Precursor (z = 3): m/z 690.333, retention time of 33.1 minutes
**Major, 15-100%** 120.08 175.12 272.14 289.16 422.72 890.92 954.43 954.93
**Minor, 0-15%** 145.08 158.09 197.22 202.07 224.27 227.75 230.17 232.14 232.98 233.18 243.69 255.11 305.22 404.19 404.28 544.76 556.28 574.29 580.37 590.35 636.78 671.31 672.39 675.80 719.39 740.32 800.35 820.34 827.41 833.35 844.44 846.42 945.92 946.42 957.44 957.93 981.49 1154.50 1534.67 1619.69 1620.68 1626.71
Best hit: [TMTpro]-VGEEFDEDNRGLDNR [confident]
PTMs: a TMTpro tag on the N-terminus
Formula: C79[13C]7H134N24[15N]2O33
Share of listed intensity explained: 63%
Cleavages seen: 9 of 14
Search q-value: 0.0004
Protein match: Retinoid-binding protein 7 (RBP7, Q96R05)
Protein positions: 67-81
Order taken from the database: G2-E3, F5-D6, E7-D8, N9-R10, G11-L12
Marked peaks: 120.08 is Imm-F, 158.09 is y1-NH3, 175.12 is y1, 272.14 is y2-NH3, 289.16 is y2, 305.22 is intact tag, 404.19 is y3, 404.28 is b1, 422.72 is y7²⁺, 544.76 is y9²⁺, 556.28 is y5-H2O, 574.29 is y5, 590.35 is b3, 675.80 is y11²⁺, 719.39 is b4, 740.32 is y12²⁺, 827.41 is y7-NH3, 833.35 is y14²⁺, 844.44 is y7, 890.92 is b13²⁺, 981.49 is b6

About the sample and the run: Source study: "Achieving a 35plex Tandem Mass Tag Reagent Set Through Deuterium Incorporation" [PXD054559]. The biological source of the sample is Homo sapiens. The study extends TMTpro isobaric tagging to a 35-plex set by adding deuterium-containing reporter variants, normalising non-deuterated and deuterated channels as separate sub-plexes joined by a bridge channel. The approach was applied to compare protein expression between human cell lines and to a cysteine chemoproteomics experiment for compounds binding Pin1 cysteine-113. Experimental condition: material: cells. Digestion: trypsin. Fragment ions were generated by HCD.